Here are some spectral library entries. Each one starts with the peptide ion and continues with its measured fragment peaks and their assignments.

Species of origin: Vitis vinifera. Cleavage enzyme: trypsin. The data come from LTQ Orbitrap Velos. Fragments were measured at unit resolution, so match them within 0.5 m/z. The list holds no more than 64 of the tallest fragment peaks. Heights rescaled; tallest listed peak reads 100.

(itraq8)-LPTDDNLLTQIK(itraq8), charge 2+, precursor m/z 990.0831
139.09 3
141.10 9
143.10 9
145.10 10
147.11 10
149.12 3
159.10 3
163.11 3
165.12 3
199.11 2
201.19 16
203.19 6
205.19 4
219.20 13
221.20 4
223.20 3
230.10 4
304.23 18
305.21 23
314.14 3
343.18 3
390.31 18 a1
418.31 100 b1
451.32 32 y1
498.19 3
525.20 3
526.18 8
543.21 10
564.41 18 y2
621.25 3
628.30 7
638.28 4
639.26 7
656.29 17
675.44 5 y3-NH3
692.47 9 y3
731.46 12 b4
741.38 6
752.34 5
769.38 7
793.53 20 y4
846.52 14 b5
852.42 5
869.44 3
906.63 11 y5
960.51 14 b6
981.35 11 precursor-H2O(2+)
998.52 4
1019.72 3 y6
1073.60 13 b7
1133.77 14 y7
1186.67 14 b8
1248.78 15 y8
1257.68 5
1269.77 5 b9-H2O
1363.88 3 y9
1415.78 6 b10
1528.87 8 b11
1543.95 7 y11-H2O
1561.92 78 y11
1591.32 3
1675.04 28
1760.00 4
1902.26 4
Reliability: almost certain

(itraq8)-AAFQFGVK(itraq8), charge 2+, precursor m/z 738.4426
129.10 4
139.09 3
141.10 7
143.10 5
145.11 7
147.11 7
149.12 4
157.10 2
159.10 4
161.10 5
163.11 3
201.19 25
203.18 18
205.19 9
219.20 21
221.20 13
223.20 4
276.14 6
304.23 7
305.22 13
333.15 3
348.27 8 a1
376.26 66 b1
387.21 3
419.31 8 a2
447.30 55 b2
451.33 48 y1
504.24 3
550.38 7 y2
566.38 16 a3
578.43 3
594.34 35 b3
607.42 25 y3
611.38 5
626.55 3
629.38 5
659.90 3
694.40 8 a4
722.47 44 b4
729.35 16 precursor-H2O(2+)
730.05 8
754.49 25 y4
796.48 4
841.55 7 a5
865.58 11 y5-NH3
869.50 23 b5
882.62 12 y5
926.55 28 b6
988.96 4
997.54 11
1025.65 32 b7
1029.67 28 y6
1042.71 12
1100.69 34 y7
1153.79 5
1171.72 100
1236.66 5
1256.75 24
1257.70 8
1311.79 8
1315.86 7
1329.86 10
1333.85 10
1374.37 3
Reliability: almost certain

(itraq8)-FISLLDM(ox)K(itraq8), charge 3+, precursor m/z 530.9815
145.11 4
173.13 7
182.05 9
183.12 4
199.16 4
201.15 16
203.19 5
219.20 17
221.18 9
223.21 4
229.13 5
263.08 7
267.68 10
299.69 14 y2(2+)
305.22 18
316.19 4
317.70 26
325.20 19
326.70 12 b3(2+)
330.18 4
357.25 20 y3(2+)
372.73 6
374.33 16 b4-H2O(2+)
381.74 5
383.29 7 b4(2+)
388.29 4
404.70 6 y4-H2O(2+)
413.76 23 y4(2+)
418.30 8
424.28 8 a1
439.76 20 b5(2+)
451.31 90 y1
452.27 52
470.30 5 y5(2+)
489.34 4
497.22 7 b6(2+)
503.61 8
509.63 28
513.92 6 y6(2+)
518.99 7
524.89 9
534.35 18
537.37 6 a2
565.36 52 b2
570.76 9 b7(2+) or y7(2+)
598.36 40 y2
624.40 5 a3
634.39 89 b3-H2O
643.90 23
649.38 44
652.40 100 b3
678.03 5
686.05 26
686.99 14
695.40 11 y3-H2O
713.40 95 y3
737.48 13
747.47 31 b4-H2O
762.47 17
765.51 84 b4
808.45 5 y4-H2O
826.49 24 y4
878.65 20 b5
993.62 18 b6
Reliability: almost certain

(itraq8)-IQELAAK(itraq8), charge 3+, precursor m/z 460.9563
101.07 6
102.06 8
141.10 3
143.10 5
145.11 4
149.12 2
153.11 4
185.13 2
201.18 6
203.18 3
209.65 2
215.16 2
219.19 11
221.20 4
223.21 4
230.11 2
241.08 4
258.11 10
261.70 8 y2(2+)
273.68 14 b2(2+)
297.33 4 y3(2+)
304.18 2
305.22 13
329.69 2
338.22 22 b3(2+)
353.84 2 y4(2+)
371.19 3
380.77 3
388.27 3
390.29 3 a1
394.82 53 b4(2+)
407.69 2
416.18 4
418.30 49 b1 or y5(2+)
430.33 92 b5(2+)
433.22 4 y1-H2O
448.91 2
451.35 72 y1
454.88 9 precursor-H2O(3+)
465.92 2
473.25 3 y6-H2O(2+)
482.02 2
483.29 3
504.40 2 y2-H2O
522.37 85 y2
538.75 6
546.36 29 b2
562.35 3
566.45 4
575.50 2
580.97 7
581.87 4
593.40 56 y3
625.13 3
647.40 5 a3
658.37 3 b3-NH3
675.41 100 b3
706.48 8 y4
770.45 2 b4-H2O
788.50 18 b4
835.51 4 y5
859.54 10 b5
1317.85 3
1332.06 2
Reliability: almost certain

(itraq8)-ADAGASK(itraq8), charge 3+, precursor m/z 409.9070
129.08 1
153.12 3
201.18 1
219.20 3
269.69 9 y2(2+)
281.67 3 b3(2+)
296.19 2
305.21 4 y3(2+)
310.27 3 b4(2+)
324.71 3 y4-H2O(2+)
345.73 11 b5(2+)
375.29 2
376.26 4 b1
380.25 1
389.20 17 b6(2+)
398.00 8
403.95 100 precursor-H2O(3+)
429.77 2
451.36 15 y1
462.28 2
491.28 17 b2
505.04 2
520.39 1
538.37 24 y2
548.33 2
562.31 5 b3
609.40 2
619.35 18 b4
648.40 2
662.38 2
666.42 2 y4
690.44 7 b5
Reliability: almost certain